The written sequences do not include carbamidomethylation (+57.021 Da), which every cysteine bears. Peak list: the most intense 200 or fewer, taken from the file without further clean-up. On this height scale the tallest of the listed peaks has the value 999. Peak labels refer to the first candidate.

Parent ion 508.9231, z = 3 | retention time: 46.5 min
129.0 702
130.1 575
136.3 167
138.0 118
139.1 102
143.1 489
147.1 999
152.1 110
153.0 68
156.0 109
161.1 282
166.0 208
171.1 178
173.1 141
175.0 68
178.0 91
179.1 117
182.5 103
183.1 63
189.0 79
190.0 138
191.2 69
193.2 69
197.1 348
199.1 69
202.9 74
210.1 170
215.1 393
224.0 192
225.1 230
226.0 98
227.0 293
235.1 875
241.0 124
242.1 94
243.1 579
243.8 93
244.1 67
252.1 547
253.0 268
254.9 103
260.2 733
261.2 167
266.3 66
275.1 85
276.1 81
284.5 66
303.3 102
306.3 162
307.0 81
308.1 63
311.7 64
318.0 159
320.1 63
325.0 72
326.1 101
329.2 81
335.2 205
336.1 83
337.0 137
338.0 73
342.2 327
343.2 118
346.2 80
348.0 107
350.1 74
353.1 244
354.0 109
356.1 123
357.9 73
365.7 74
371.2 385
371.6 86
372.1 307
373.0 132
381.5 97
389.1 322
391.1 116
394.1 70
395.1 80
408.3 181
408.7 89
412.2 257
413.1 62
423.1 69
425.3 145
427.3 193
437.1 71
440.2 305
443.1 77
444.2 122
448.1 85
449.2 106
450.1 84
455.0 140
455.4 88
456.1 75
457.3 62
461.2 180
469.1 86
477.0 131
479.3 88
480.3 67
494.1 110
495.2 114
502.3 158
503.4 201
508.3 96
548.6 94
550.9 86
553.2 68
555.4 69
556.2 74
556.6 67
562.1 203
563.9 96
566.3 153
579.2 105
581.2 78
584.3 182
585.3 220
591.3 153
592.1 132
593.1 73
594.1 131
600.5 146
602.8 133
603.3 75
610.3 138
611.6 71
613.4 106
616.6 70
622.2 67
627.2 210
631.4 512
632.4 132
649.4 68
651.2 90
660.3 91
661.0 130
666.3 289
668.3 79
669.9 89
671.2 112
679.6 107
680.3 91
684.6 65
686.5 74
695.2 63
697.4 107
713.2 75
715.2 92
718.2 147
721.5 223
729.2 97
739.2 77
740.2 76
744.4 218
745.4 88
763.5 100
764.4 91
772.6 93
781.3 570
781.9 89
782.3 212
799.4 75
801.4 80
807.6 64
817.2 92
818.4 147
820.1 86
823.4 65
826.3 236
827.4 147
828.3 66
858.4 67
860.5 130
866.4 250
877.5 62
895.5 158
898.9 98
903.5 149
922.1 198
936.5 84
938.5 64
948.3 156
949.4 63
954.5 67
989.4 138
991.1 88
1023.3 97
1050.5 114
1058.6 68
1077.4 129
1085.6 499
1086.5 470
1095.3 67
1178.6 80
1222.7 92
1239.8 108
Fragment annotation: 147.1: y1 +K, 260.2: y2 +L, 389.1: y3 +E, 502.3: y4 +L, 631.4: y5 +E, 744.4: y6 +L, 1085.6: y9 +PED, 1222.7: y10 +H, 189.0: b2 +ST, 440.2: b4 +NH, 666.3: b6 +PE, 781.3: b7 +D, 129.0: y1-18, 243.1: y2-17, 613.4: y5-18, 171.1: b2-18, 161.1: a2, 275.1: a3, 632.4: y5 M+1, 745.4: y6 M+1
Assignment: STNHPEDLELELK, very strong
PTMs: none | Formula: C65H105N17O25 | Monoisotopic mass: 1523.7468 Da | Matched intensity: 23% | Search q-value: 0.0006 | Observed mass: 1523.747 Da | Termini: one end was not made by the enzyme | Stretches of unproven order: S1-T2, P5-E6

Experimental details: Cleaved with trypsin. Note that fragmentation was by HCD. Fragment m/z values are accurate only to about 0.5.